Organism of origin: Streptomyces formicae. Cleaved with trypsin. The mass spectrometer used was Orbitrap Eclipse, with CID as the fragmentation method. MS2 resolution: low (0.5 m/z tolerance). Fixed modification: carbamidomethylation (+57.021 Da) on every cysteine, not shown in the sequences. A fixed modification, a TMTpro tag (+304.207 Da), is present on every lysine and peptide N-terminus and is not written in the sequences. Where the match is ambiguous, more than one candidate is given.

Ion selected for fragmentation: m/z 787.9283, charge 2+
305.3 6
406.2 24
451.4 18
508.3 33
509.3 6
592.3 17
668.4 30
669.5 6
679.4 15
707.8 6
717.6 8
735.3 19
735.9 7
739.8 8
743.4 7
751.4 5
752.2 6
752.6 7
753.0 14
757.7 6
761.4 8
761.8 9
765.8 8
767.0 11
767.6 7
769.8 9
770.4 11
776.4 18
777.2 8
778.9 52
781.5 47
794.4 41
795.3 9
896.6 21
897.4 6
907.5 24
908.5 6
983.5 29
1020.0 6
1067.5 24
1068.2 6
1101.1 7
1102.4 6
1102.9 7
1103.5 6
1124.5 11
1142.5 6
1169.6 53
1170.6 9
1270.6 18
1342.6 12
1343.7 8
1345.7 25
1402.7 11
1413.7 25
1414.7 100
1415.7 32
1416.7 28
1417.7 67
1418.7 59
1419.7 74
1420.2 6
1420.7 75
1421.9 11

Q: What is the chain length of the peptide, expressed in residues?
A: Its length is 8 residues.

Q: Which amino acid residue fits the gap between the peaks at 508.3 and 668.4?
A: The gap amounts to 160.1; the matching residue is cysteine (C) with carbamidomethylation at residue mass 160.0.

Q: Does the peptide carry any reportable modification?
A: No modifications to list.

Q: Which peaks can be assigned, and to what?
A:
451.4	y_1 +K
508.3	y_2 +G
668.4	y_3 +C
781.5	y_4 +L
896.6	y_5 +D
983.5	y_6 +S
1169.6	y_7 +W
406.2	b_1 +T
592.3	b_2 +W
679.4	b_3 +S
794.4	b_4 +D
907.5	b_5 +L
1067.5	b_6 +C
1124.5	b_7 +G
776.4	b_4-H2O
778.9	precursor-H2O++
509.3	y_2 M+1
669.5	y_3 M+1
777.2	b_4-H2O M+1
795.3	b_4 M+1
908.5	b_5 M+1
1170.6	y_7 M+1

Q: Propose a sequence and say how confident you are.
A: TWSDLCGK 99%

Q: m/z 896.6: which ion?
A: The signal at m/z 896.6 corresponds to y_5, namely the last 5 residues (DLCGK), charge 1+.

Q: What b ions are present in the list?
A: b1, b2, b3, b4, b5, b6 and b7.